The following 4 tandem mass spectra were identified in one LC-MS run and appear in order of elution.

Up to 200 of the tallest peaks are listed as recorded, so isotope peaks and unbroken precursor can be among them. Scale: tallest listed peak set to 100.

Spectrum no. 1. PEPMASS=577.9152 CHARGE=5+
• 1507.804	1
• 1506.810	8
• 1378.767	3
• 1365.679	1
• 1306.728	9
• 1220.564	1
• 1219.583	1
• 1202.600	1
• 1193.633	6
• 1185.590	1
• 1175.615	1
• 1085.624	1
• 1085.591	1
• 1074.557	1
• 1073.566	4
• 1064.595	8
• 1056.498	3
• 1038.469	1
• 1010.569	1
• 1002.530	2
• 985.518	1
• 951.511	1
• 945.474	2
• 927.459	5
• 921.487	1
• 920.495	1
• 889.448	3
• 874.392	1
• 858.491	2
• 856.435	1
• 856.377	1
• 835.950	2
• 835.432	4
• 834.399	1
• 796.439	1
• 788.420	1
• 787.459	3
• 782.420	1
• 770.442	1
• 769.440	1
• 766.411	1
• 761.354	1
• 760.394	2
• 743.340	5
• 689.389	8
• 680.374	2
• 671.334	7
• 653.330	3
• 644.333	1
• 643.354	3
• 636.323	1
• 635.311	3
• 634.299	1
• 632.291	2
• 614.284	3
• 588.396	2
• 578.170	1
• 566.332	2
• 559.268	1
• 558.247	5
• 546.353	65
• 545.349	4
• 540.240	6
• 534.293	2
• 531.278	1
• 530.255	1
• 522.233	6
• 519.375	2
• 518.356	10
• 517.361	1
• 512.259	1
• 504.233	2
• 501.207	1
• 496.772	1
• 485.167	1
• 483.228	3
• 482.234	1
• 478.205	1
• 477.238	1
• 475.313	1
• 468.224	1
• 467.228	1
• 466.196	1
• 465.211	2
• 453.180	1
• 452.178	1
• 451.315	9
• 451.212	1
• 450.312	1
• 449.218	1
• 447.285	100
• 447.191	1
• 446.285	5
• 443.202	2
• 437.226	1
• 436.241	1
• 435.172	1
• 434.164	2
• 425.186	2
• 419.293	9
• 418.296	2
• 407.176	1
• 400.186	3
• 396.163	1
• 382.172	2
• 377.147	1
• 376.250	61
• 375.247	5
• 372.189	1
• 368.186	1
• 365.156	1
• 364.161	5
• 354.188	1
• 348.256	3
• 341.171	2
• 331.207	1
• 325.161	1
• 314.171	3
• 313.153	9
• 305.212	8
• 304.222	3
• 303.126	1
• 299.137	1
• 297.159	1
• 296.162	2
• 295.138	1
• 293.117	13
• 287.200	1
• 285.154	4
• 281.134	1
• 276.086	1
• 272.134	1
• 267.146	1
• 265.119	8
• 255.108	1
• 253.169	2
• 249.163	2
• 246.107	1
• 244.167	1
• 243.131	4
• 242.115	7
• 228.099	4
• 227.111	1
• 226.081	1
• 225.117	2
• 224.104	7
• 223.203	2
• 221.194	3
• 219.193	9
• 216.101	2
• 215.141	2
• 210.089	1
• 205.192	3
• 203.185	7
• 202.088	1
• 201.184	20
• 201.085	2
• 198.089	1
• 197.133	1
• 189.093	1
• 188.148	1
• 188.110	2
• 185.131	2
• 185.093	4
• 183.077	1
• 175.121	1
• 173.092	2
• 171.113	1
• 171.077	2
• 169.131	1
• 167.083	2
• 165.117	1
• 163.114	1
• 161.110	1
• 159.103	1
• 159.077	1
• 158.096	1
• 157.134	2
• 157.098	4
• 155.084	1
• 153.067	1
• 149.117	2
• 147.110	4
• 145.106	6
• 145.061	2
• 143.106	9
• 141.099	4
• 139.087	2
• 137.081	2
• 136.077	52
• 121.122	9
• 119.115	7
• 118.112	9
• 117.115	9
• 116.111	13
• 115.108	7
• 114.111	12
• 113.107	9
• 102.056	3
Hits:
1) [+304.2054]-AAVPSGASTGIYEALELRDNDK[+304.2054]	99%
Calculated monoisotopic mass: 2884.5392 Da
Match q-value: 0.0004
Taxon: Homo sapiens
Neutral mass: 2884.540 Da
Residues whose order the peaks leave open: P4-G6, S8-T9, G10-I11, R18-N20
Annotation:
* 102.056 = imm(E)
* 113.107 = reporter
* 114.111 = reporter
* 115.108 = reporter
* 116.111 = reporter
* 117.115 = reporter
* 118.112 = reporter
* 119.115 = reporter
* 121.122 = reporter
* 136.077 = imm(Y)
* 137.081 = imm(Y) isotope
* 145.061 = int(SG)
* 157.098 = int(PS-CO)
* 159.077 = int(AS)
* 167.083 = int(PS-H2O)
* 171.113 = int(AV)
* 173.092 = int(EA-CO)
* 183.077 = int(EA-H2O)
* 185.093 = int(PS)
* 201.085 = int(EA)
* 228.099 = int(STG-H2O)
* 243.131 = int(LE)
* 246.107 = int(STG)
* 272.134 = int(RD)
* 296.162 = int(EAL-H2O)
* 303.126 = int(SGAS)
* 305.212 = intact tag
* 314.171 = int(EAL)
* 348.256 = a1
* 376.250 = b1
* 419.293 = a2
* 436.241 = y8 3+
* 447.285 = b2
* 451.315 = y1
* 501.207 = int(RDND)
* 518.356 = a3
* 546.353 = b3
* 566.332 = y2
* 680.374 = y9-H2O 2+
* 689.389 = y9 2+
* 769.440 = b6-H2O
* 770.442 = b6-H2O isotope
* 787.459 = b6
* 835.432 = y11 2+
* 858.491 = b7
* 920.495 = y13 2+
* 951.511 = y5
* 1064.595 = y6
* 1085.591 = b10-H2O
* 1175.615 = y7-H2O
* 1193.633 = y7
* 1306.728 = y8
* 1506.810 = y10
* 1507.804 = y10 isotope

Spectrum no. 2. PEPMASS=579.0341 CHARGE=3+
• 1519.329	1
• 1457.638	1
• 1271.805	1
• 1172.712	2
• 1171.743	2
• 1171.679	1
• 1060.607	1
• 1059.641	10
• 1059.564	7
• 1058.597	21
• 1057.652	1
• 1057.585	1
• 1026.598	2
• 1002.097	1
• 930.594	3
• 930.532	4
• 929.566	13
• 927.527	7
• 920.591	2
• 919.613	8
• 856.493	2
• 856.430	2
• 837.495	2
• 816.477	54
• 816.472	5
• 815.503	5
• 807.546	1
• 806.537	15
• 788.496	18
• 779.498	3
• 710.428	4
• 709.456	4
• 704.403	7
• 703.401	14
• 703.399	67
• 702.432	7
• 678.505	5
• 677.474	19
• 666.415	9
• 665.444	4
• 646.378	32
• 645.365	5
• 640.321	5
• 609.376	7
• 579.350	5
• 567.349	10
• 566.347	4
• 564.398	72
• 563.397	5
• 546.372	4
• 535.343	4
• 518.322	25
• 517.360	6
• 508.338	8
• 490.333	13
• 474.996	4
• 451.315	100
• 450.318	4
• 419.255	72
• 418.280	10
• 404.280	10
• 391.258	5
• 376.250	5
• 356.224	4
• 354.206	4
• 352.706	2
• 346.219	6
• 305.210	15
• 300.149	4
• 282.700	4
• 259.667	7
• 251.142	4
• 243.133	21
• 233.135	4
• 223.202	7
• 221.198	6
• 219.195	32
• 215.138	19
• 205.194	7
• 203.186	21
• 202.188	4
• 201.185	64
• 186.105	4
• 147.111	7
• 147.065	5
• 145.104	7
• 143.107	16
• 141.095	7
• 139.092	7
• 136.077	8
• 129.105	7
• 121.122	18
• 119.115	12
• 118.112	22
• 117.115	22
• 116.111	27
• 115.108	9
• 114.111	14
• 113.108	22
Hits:
1) [+304.2054]-NVQGIIEILK[+304.2054]	99%
Calculated monoisotopic mass: 1734.0865 Da
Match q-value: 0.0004
Taxon: Homo sapiens
Neutral mass: 1734.080 Da
Residues whose order the peaks leave open: none
Annotation:
* 113.108 = reporter
* 114.111 = reporter
* 115.108 = reporter
* 116.111 = reporter
* 117.115 = reporter
* 118.112 = reporter
* 119.115 = reporter
* 121.122 = reporter
* 215.138 = int(IE-CO)
* 243.133 = int(IE)
* 282.700 = y2 2+
* 305.210 = intact tag
* 391.258 = a1
* 419.255 = b1
* 451.315 = y1
* 490.333 = a2
* 508.338 = y6-NH3 2+
* 518.322 = b2
* 564.398 = y2
* 609.376 = y8 2+
* 646.378 = b3
* 677.474 = y3
* 703.401 = b4
* 704.403 = b4 isotope
* 806.537 = y4
* 807.546 = y4 isotope
* 816.477 = b5
* 919.613 = y5
* 929.566 = b6
* 1058.597 = b7
* 1171.679 = b8

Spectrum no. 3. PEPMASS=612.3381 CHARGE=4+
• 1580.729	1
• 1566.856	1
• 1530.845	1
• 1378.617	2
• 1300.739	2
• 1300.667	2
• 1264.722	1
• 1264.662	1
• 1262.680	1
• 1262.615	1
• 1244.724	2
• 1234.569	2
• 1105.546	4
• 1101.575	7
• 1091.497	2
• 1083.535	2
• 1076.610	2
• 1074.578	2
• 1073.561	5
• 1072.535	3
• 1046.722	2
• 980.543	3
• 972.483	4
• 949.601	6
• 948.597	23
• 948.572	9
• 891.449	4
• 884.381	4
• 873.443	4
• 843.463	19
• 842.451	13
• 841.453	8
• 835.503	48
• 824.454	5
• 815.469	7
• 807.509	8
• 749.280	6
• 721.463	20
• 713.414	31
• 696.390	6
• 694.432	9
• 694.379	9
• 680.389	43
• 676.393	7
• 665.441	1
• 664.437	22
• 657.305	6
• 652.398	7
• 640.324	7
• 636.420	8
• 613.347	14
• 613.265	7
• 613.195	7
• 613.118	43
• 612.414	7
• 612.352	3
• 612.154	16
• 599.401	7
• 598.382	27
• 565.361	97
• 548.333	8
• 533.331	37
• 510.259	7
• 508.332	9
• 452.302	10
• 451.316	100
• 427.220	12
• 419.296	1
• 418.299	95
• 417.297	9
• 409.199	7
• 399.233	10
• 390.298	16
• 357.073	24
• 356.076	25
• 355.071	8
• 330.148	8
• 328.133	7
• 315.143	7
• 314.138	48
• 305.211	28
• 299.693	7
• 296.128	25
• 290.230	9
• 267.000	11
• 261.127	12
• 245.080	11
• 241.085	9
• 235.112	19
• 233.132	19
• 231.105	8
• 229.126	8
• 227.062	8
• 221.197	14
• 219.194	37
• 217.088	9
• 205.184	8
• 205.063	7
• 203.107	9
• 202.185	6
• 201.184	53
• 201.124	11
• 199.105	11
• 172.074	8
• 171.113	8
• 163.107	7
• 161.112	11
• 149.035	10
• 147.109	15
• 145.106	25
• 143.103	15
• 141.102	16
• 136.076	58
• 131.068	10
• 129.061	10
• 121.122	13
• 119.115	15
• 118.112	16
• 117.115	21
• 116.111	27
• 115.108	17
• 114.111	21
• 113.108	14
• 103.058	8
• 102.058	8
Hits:
1) [+304.2054]-LFVGNLPTDITEEDFK[+304.2054]	99%
Calculated monoisotopic mass: 2445.3253 Da
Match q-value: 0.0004
Taxon: Homo sapiens
Neutral mass: 2445.323 Da
Residues whose order the peaks leave open: P7-T8, D9-I10, T11-E12
Annotation:
* 113.108 = reporter
* 114.111 = reporter
* 115.108 = reporter
* 116.111 = reporter
* 117.115 = reporter
* 118.112 = reporter
* 119.115 = reporter
* 121.122 = reporter
* 299.693 = y2 2+
* 305.211 = intact tag
* 390.298 = a1
* 418.299 = b1
* 427.220 = int(LPTD)
* 451.316 = y1
* 565.361 = b2
* 598.382 = y2
* 657.305 = int(PTDITE)
* 664.437 = b3
* 665.441 = b3 isotope
* 696.390 = y3-NH3
* 713.414 = y3
* 721.463 = b4
* 824.454 = y4-H2O
* 835.503 = b5
* 842.451 = y4
* 948.572 = b6
* 1072.535 = y6
* 1300.667 = y8

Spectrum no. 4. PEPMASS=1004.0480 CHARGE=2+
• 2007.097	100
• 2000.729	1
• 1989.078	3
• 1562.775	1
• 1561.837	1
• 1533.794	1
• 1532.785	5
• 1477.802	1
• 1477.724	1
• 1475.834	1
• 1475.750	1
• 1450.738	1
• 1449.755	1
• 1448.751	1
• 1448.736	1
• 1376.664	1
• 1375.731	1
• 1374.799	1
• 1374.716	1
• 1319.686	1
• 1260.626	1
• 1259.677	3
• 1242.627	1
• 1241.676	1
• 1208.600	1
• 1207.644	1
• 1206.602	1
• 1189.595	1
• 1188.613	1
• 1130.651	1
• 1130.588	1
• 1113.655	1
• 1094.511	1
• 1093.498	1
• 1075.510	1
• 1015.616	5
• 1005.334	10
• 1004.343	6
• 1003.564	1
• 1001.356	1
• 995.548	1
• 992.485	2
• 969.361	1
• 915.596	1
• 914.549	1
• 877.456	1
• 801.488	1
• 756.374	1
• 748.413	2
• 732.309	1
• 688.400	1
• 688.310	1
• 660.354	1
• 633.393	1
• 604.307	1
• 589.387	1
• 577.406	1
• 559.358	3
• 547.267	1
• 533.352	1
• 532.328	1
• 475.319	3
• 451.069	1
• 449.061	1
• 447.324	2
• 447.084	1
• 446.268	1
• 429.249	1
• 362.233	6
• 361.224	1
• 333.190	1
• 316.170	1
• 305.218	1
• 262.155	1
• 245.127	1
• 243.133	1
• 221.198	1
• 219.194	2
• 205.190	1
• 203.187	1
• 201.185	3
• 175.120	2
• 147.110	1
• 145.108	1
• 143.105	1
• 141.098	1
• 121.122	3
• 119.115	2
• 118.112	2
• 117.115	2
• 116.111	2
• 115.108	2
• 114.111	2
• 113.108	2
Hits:
1) [+304.2054]-GLGTDEDTLIEILASR	90%
Calculated monoisotopic mass: 2006.0839 Da
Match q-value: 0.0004
Taxon: Homo sapiens
Neutral mass: 2006.081 Da
Residues whose order the peaks leave open: T8-L9
Annotation:
* 113.108 = reporter
* 114.111 = reporter
* 115.108 = reporter
* 116.111 = reporter
* 117.115 = reporter
* 118.112 = reporter
* 119.115 = reporter
* 121.122 = reporter
* 175.120 = y1
* 245.127 = y2-NH3
* 262.155 = y2
* 333.190 = y3
* 362.233 = b1
* 429.249 = y4-NH3
* 446.268 = y4
* 447.324 = a2
* 475.319 = b2
* 559.358 = y5
* 633.393 = b4
* 688.400 = y6
* 748.413 = b5
* 801.488 = y7
* 877.456 = b6
* 992.485 = b7
* 995.548 = p-NH3 2+
* 1015.616 = y9
* 1075.510 = b8-H2O
* 1130.651 = y10
* 1188.613 = b9-H2O
* 1206.602 = b9
* 1241.676 = y11-H2O
* 1259.677 = y11
* 1319.686 = b10
* 1374.716 = y12
* 1375.731 = y12 isotope
* 1448.736 = b11
* 1475.750 = y13
* 1532.785 = y14
* 1533.794 = y14 isotope
* 1561.837 = b12
* 2007.097 = p

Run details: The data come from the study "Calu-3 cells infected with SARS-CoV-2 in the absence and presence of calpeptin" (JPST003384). The biological material was derived from Homo sapiens. Recorded for this sample: strain: Calu-3; material: cells. Proteins were cut into peptides with trypsin. Analysis was carried out on TripleTOF 5600.